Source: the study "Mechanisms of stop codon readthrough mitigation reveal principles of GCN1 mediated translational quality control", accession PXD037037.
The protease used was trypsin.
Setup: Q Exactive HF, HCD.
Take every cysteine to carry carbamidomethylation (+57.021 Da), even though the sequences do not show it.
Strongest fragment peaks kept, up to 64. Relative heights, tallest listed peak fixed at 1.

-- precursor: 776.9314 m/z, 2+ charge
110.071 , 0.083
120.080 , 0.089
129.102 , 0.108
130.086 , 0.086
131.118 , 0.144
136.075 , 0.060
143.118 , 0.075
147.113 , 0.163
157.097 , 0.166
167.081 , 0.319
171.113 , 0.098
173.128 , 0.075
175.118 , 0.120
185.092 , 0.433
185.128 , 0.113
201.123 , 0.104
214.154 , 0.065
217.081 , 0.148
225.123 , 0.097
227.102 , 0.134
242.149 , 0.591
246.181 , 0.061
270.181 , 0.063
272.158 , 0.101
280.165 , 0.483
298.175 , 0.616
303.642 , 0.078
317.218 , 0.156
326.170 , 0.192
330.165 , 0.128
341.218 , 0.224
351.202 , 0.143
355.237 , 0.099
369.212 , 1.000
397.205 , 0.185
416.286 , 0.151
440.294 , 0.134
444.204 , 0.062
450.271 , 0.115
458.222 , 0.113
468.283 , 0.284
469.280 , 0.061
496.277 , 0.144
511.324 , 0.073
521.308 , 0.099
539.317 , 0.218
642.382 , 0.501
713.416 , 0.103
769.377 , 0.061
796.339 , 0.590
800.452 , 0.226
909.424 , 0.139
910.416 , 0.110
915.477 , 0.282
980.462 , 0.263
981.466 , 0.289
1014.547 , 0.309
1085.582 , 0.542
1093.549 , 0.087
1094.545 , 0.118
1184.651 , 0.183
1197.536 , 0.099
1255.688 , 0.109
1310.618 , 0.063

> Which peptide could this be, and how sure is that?
PSLAVAVDSAPEVAVK - 99%

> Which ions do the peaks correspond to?
129.102: y1-H2O
130.086: y1-NH3
143.118: AV-CO internal
147.113: y1
157.097: a2
167.081: b2-H2O
171.113: AV internal
173.128: SL-CO internal
185.092: b2
185.128: LA internal
201.123: SL internal
227.102: PE internal
242.149: AVA internal
246.181: y2
270.181: a3
272.158: SLA internal
280.165: b3-H2O
298.175: b3
317.218: y3
326.170: PEV internal
341.218: a4
351.202: b4-H2O
369.212: b4
397.205: APEV internal
416.286: y4
450.271: b5-H2O
468.283: b5
496.277: PEVAV internal
511.324: a6
521.308: b6-H2O
539.317: b6
642.382: y6
713.416: y7
800.452: y8
915.477: y9
1014.547: y10
1085.582: y11
1184.651: y12
1255.688: y13

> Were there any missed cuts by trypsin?
The peptide contains none.

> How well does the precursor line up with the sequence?
The deviation from the calculated m/z of 776.9327 is -1.7 ppm.